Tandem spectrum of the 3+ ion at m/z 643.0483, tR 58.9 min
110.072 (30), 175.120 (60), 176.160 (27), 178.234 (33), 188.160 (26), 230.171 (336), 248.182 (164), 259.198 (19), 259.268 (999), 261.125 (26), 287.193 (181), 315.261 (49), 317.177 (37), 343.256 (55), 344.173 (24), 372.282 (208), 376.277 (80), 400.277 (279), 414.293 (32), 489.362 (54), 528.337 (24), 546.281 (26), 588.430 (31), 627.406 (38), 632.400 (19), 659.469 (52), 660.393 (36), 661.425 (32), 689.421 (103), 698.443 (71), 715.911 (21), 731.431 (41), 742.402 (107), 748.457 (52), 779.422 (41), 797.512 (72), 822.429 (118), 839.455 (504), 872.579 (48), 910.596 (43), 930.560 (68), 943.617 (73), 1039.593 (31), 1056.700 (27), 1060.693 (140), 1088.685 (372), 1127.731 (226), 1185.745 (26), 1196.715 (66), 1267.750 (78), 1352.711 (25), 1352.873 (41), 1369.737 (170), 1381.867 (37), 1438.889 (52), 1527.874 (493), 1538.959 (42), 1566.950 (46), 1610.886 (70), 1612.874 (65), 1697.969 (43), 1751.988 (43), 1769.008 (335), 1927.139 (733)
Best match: (tmt)-GIPYAK(tmt)PPVGQWR
Confidence: 99%
PTMs: a TMT 6/10/11-plex tag on the N-terminus and a TMT 6/10/11-plex tag on K6; Calculated monoisotopic mass: 1926.1245 Da; Taxon: Bacillus subtilis; Neutral mass: 1926.123 Da; Residues the ladder does not order: P8-V9
Labelled peaks: 175.12 (y(1)), 230.17 (tag ion), 259.20 (a(1)), 287.19 (b(1)), 344.17 (y(2)-NH3), 372.28 (a(2)), 400.28 (b(2)), 546.28 (y(4)), 632.40 (a(4)), 660.39 (b(4)), 689.42 (PYAK(tmt) internal), 715.91 (y(10) 2+), 731.43 (b(5)), 742.40 (y(6)), 822.43 (y(7)-NH3), 839.46 (y(7)), 1060.69 (a(6)), 1088.69 (b(6)), 1185.75 (b(7)), 1196.72 (y(8)), 1267.75 (y(9)), 1381.87 (b(9)), 1438.89 (b(10)), 1527.87 (y(11)), 1538.96 (a(11)), 1566.95 (b(11)), 1927.14 (p)
Likely interfering peptide: (tmt)-LAGGVAVIK(tmt) [z=2] - 376.28 (y(1)), 414.29 (b(2)), 489.36 (y(2)), 528.34 (b(4)), 588.43 (y(3)), 627.41 (b(5)), 659.47 (y(4)), 698.44 (b(6)), 797.51 (b(7)), 872.58 (y(7)), 910.60 (b(8)), 943.62 (y(8))

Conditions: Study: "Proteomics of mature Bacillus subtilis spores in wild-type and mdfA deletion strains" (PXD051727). Organism of origin: Bacillus subtilis PY79. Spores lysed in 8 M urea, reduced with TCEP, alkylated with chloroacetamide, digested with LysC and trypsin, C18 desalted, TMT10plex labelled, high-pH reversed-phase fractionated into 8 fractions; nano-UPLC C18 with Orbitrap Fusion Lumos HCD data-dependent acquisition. Conditions of this sample: strain: PY79; material: mature spores; extract: high pH reversed-phase peptide fraction; fraction: 8. Digestion: trypsin.